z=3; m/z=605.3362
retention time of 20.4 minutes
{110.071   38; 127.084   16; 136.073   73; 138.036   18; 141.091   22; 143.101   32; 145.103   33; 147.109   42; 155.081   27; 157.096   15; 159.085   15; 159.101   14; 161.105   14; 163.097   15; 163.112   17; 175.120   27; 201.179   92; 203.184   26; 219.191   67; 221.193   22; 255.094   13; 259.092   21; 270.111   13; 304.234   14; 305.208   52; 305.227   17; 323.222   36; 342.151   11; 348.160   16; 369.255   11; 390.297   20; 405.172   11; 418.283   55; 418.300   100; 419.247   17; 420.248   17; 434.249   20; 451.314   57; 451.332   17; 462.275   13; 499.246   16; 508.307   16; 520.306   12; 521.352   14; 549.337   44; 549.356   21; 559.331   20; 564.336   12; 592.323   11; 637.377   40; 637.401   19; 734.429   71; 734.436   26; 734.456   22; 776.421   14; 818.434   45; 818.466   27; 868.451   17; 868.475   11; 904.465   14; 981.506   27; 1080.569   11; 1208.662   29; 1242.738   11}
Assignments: 451.314 y(1)+ +K[iTRAQ8plex] | 637.377 y(3)+ +GQ[Deamidated] | 734.436 y(4)+ +P | 1208.662 y(8)+ | 418.300 b(1)+ +[iTRAQ8plex]-I | 549.337 b(2)+ +M | 818.434 b(5)+ +GPN[Deamidated] | 981.506 b(6)+ +Y | 1080.569 b(7)+ +V | 390.297 a(1)+ | 521.352 a(2)+ | 136.073 immonium Y
Proposed peptide: [iTRAQ8plex]-IMGPN[Deamidated]YVPGQ[Deamidated]K[iTRAQ8plex] (strong, 95%)
Modified residues: an iTRAQ 8-plex tag on the N-terminus, deamidation on N5, deamidation on Q10 and an iTRAQ 8-plex tag on K11; Formula: C68[13C]14H132N18[15N]2O23S; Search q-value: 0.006; Order not shown by the fragments: P4-N5, G9-Q10

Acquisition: Derived from Arachis hypogaea. Recorded for this sample: run type: fraction series; material: shell; extract: high-pH reversed-phase peptide fraction; itraq channels: mixed treatment conditions. For digestion, trypsin was used. Which instrument? TripleTOF 5600.